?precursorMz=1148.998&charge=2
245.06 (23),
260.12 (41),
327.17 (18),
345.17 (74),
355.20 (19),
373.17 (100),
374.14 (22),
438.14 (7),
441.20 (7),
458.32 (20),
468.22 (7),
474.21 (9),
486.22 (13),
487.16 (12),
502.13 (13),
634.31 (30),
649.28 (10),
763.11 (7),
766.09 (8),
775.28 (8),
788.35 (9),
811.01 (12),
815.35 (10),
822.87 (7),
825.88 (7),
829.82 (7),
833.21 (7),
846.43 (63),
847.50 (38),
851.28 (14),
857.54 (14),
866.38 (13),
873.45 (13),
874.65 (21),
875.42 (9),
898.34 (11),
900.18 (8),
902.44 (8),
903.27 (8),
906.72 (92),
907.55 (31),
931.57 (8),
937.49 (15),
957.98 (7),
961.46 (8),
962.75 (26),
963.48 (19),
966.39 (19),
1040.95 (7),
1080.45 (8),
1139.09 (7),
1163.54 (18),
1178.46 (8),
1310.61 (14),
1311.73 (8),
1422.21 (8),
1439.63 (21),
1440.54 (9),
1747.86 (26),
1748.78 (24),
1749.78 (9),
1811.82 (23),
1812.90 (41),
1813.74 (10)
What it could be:
1. SDGIIPM(+15.99)QEFSDDPDFNPEK - 99%
Mods: oxidation on M7
Molecular formula: C99H145N23O38S
Backbone bonds with an ion: 8 of 19
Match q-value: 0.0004
Source protein: 4-hydroxy-3-methylbut-2-enyl diphosphate reductase (ispH, B8I2T6)
Observed mass: 2295.981 Da
Order taken from the database: S1-G3, P6-Q8, S11-D12, P14-D15, F16-K20
Fragment matches:
245.06 (23) <none>,
260.12 (41) <b3>,
327.17 (18) <none>,
345.17 (74) <a4>,
355.20 (19) <b4-H2O or y3-H2O>,
373.17 (100) <b4 or y3>,
374.14 (22) <none>,
438.14 (7) <none>,
441.20 (7) <none>,
458.32 (20) <a5>,
468.22 (7) <b5-H2O>,
474.21 (9) <none>,
486.22 (13) <b5>,
487.16 (12) <none>,
502.13 (13) <none>,
634.31 (30) <y5>,
649.28 (10) <none>,
763.11 (7) <none>,
766.09 (8) <none>,
775.28 (8) <y13-H2O 2+>,
788.35 (9) <none>,
811.01 (12) <none>,
815.35 (10) <none>,
822.87 (7) <none>,
825.88 (7) <none>,
829.82 (7) <none>,
833.21 (7) <none>,
846.43 (63) <y7>,
847.50 (38) <y7 13C>,
851.28 (14) <none>,
857.54 (14) <none>,
866.38 (13) <none>,
873.45 (13) <none>,
874.65 (21) <none>,
875.42 (9) <none>,
898.34 (11) <none>,
900.18 (8) <none>,
902.44 (8) <none>,
903.27 (8) <none>,
906.72 (92) <y15 2+>,
907.55 (31) <none>,
931.57 (8) <none>,
937.49 (15) <none>,
957.98 (7) <none>,
961.46 (8) <y8>,
962.75 (26) <none>,
963.48 (19) <none>,
966.39 (19) <none>,
1040.95 (7) <none>,
1080.45 (8) <none>,
1139.09 (7) <none>,
1163.54 (18) <y10>,
1178.46 (8) <none>,
1310.61 (14) <y11>,
1311.73 (8) <y11 13C>,
1422.21 (8) <none>,
1439.63 (21) <y12>,
1440.54 (9) <y12 13C>,
1747.86 (26) <none>,
1748.78 (24) <none>,
1749.78 (9) <none>,
1811.82 (23) <y15>,
1812.90 (41) <none>,
1813.74 (10) <none>

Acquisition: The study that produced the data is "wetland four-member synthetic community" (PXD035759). A four-species synthetic wetland community (cellulolytic fermenter, sulfate reducer, hydrogenotrophic and acetoclastic methanogens) was grown on cellulose for 7 days, with or without daily sulfate addition, to study cross-feeding and the response to sulfate intrusion. Sample conditions: organism: Ruminiclostridium cellulolyticum + Desulfovibrio vulgaris + Methanospirillum hungatei + Methanosaeta concilii; strain: H10 + Hildenborough + JF-1 + GP6; material: cells (quad-culture cell pellet); medium: modified VM medium with 10 g/L cellulose. The digesting enzyme was trypsin. Spectra were acquired by HCD fragmentation; the instrument was LTQ Orbitrap Elite. The fragment scans are low resolution (about ±0.5 m/z).